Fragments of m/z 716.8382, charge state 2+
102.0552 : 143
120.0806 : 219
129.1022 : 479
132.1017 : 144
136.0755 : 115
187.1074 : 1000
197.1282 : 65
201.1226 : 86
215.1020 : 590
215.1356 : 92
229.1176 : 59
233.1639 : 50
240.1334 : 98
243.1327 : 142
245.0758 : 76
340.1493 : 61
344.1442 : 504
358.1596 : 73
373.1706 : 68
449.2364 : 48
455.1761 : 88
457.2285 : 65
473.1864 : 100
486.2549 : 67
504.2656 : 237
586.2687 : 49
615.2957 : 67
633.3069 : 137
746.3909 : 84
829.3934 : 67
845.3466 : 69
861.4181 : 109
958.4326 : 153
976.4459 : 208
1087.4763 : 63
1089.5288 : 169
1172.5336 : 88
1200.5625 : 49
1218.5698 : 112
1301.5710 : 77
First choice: DVELDDLEKDEL, 0.99
Modifications: none
Monoisotopic mass: 1431.6617 Da
Backbone bonds with an ion: 9 of 11
Protein: Protein disulfide-isomerase A6 (Pdia6, Q922R8)
Position in protein: 429-440
Measured neutral mass: 1431.662 Da
Order taken from the database: D1-V2, K9-D10
Labelled peaks:
132.1017: y1+ +L
504.2656: y4+ +KDE
633.3069: y5+ +E
746.3909: y6+ +L
861.4181: y7+ +D
976.4459: y8+ +D
1089.5288: y9+ +L
1218.5698: y10+ +E
215.1020: b2+ +DV
344.1442: b3+ +E
457.2285: b4+ +L
1172.5336: b10+
1301.5710: b11+ +E
243.1327: y2-H2O+
358.1596: y3-H2O+
486.2549: y4-H2O+
615.2957: y5-H2O+
958.4326: y8-H2O+
1200.5625: y10-H2O+
187.1074: a2+
201.1226: int. VE-CO
229.1176: int. VE
245.0758: int. DE
373.1706: int. EKD
473.1864: int. ELDD
102.0552: Imm-E

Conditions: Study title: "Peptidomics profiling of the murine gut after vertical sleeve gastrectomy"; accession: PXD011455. Sample: Mus musculus. Note that the peptides were measured with no protease digestion. The spectra were recorded on Q Exactive.